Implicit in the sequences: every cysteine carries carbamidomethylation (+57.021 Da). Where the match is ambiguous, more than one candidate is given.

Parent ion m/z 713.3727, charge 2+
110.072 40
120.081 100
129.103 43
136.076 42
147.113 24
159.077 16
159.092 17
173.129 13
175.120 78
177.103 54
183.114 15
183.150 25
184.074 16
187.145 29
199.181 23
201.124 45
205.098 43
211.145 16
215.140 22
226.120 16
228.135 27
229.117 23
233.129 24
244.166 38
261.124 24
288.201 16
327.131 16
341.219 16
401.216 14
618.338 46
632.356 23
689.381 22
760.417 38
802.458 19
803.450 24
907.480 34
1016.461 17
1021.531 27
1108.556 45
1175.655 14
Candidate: GFLSNFQNMVIR [99%]
Modifications: none; Monoisotopic mass: 1424.7235 Da; Error: +5.2 ppm; Matched intensity: 39%; Bonds covered: 8 of 11; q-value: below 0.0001; Neutral mass: 1424.731 Da; Order not fixed by the main ion series: G1-F2, N8-V10
Explained peaks: imm. F (120.08); y1 (175.12); a2 (177.10); b2 (205.10); y2 (288.20); y5 (632.36); y6 (760.42); y7 (907.48); y8 (1021.53); y9 (1108.56)

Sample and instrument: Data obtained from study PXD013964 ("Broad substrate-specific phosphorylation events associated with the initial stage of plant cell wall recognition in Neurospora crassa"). Material from Neurospora crassa was analysed. Experimental condition: strain: FGSC 2489; genotype: wild type; medium: Vogel's salts, pre-grown on 2% sucrose; treatment: cellobiose; dose: 0.5%; time: 2 minute. Proteins were digested with trypsin. Mass spectrometer: Q Exactive.